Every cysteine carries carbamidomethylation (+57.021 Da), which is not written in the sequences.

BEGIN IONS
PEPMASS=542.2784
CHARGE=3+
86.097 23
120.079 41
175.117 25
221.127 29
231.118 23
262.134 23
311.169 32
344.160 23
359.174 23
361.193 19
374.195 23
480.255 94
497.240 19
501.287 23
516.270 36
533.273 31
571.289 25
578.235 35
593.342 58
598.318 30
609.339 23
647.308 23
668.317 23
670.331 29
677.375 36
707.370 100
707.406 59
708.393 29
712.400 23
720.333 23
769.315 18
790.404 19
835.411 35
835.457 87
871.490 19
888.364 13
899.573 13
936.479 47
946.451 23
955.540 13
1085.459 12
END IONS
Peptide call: NRDRFTQNLSAFR 0.99
Modifications: none
Formula: C69H109N25O21
Precursor mass error: -5.9 ppm
Explained intensity: 40%
Cleavages seen: 6 of 12
Species: Homo sapiens
Marked peaks: 86.10 = immonium L/I, 120.08 = immonium F, 175.12 = y1, 480.26 = y4, 533.27 = y9-18^2, 593.34 = y5, 707.37 = y6, 790.40 = b6, 835.46 = y7, 936.48 = y8

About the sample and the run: The sample comes from Homo sapiens. Experimental condition: strain: induced pluripotent stem cell line 606A1, passage 46; material: cell lysate. Proteolytic enzyme: trypsin. Spectrometer: TripleTOF 5600.